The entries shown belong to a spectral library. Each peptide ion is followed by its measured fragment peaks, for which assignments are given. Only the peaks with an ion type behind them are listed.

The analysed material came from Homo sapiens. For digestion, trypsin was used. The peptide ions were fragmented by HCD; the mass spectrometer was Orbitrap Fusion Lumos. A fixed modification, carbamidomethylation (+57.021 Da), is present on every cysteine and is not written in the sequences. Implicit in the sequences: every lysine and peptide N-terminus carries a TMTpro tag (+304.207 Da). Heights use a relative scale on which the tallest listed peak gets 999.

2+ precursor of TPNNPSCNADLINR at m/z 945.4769
175.118=102 (y1+)
212.102=29 (PN internal)
272.135=50 (y2-NH3+)
289.161=60 (y2+)
305.214=92 (tag ion)
326.145=45 (PNN internal)
378.267=150 (a1+)
402.246=43 (y3+)
406.262=880 (b1+)
498.303=23 (y4-NH3+)
515.329=627 (y4+)
580.279=29 (y10++)
613.330=22 (y5-NH3+)
617.358=82 (b3+)
630.357=65 (y5+)
645.229=49 (PSCNAD internal)
701.394=41 (y6+)
703.406=45 (a4+)
731.401=263 (b4+)
742.849=56 (y13++)
815.437=57 (y7+)
915.485=38 (b6+)
936.471=132 (p-H2O++)
936.965=268 (p-NH3++)
975.467=58 (y8+)
1062.499=59 (y9+)
1141.542=23 (y10-H2O+)
1142.527=45 (y10-NH3+)
1159.552=490 (y10+)
1256.569=39 (y11-NH3+)
1273.597=109 (y11+)
1370.615=25 (y12-NH3+)
1375.624=123 (b10+)
1387.639=48 (y12+)
1466.682=22 (y13-H2O+)
1467.667=94 (y13-NH3+)
1484.692=999 (y13+)
Certainty: secure

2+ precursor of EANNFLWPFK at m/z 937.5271
120.081=43 (imm F)
159.091=61 (imm W)
305.214=68 (tag ion)
406.262=53 (a1+)
434.257=179 (b1+)
451.319=352 (y1+)
477.299=19 (a2+)
505.294=94 (b2+)
598.388=61 (y2+)
619.337=81 (b3+)
695.441=999 (y3+)
705.388=31 (a4+)
733.379=205 (b4+)
852.453=141 (a5+)
863.424=26 (b5-NH3+)
864.494=20 (y4-NH3+)
880.448=382 (b5+)
881.520=266 (y4+)
965.538=44 (a6+)
976.507=43 (b6-NH3+)
993.532=473 (b6+)
994.602=31 (y5+)
1151.616=104 (a7+)
1179.612=135 (b7+)
Certainty: secure